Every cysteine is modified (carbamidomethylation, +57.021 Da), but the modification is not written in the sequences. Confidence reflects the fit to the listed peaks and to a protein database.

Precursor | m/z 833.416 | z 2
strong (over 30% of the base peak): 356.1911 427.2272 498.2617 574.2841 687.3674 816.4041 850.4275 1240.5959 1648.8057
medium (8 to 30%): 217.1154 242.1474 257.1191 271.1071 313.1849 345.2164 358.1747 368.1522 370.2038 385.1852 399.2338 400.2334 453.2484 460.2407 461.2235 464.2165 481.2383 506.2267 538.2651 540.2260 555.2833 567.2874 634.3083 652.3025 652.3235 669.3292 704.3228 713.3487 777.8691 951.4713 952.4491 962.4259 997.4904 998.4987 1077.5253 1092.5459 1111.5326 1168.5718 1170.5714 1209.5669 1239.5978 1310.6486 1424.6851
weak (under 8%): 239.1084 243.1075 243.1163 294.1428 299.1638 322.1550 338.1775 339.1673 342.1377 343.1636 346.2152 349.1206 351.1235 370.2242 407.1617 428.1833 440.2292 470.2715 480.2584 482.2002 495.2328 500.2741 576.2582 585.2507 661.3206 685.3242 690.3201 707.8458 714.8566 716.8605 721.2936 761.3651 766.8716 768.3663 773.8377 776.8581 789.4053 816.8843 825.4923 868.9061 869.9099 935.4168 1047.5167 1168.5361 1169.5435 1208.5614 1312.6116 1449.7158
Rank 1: LQNAAGNFYINDKPT (secure)
Modifications: none | Backbone bonds with an ion: 13 of 14 | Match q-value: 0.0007 | Neutral mass: 1664.817 Da | Specificity: one end was not made by the enzyme | Order not shown by the fragments: P14-T15
Peak identities: 217.1154 y2; 242.1474 b2; 243.1075 internal QN; 338.1775 b3-H2O; 339.1673 b3-NH3; 345.2164 y3; 356.1911 b3; 385.1852 internal QNAA; 399.2338 a4; 427.2272 b4; 460.2407 y4; 470.2715 a5; 480.2584 b5-H2O; 481.2383 b5-NH3; 482.2002 internal GNFY; 498.2617 b5; 506.2267 internal YIND; 538.2651 b6-NH3; 555.2833 b6; 574.2841 y5; 652.3025 b7-NH3; 669.3292 b7; 687.3674 y6; 704.3228 y13-NH3++; 716.8605 b13-NH3++; 768.3663 y14-NH3++; 776.8581 y14++; 816.4041 b8; 850.4275 y7; 962.4259 b9-NH3; 997.4904 y8; 1092.5459 b10; 1111.5326 y9; 1168.5718 y10; 1239.5978 y11; 1310.6486 y12; 1424.6851 y13; 1449.7158 b13

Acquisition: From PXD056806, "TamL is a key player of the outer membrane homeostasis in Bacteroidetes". The origin of the sample is Flavobacterium johnsoniae. Proteins were subjected to digestion with trypsin. The instrument in this experiment was timsTOF Pro.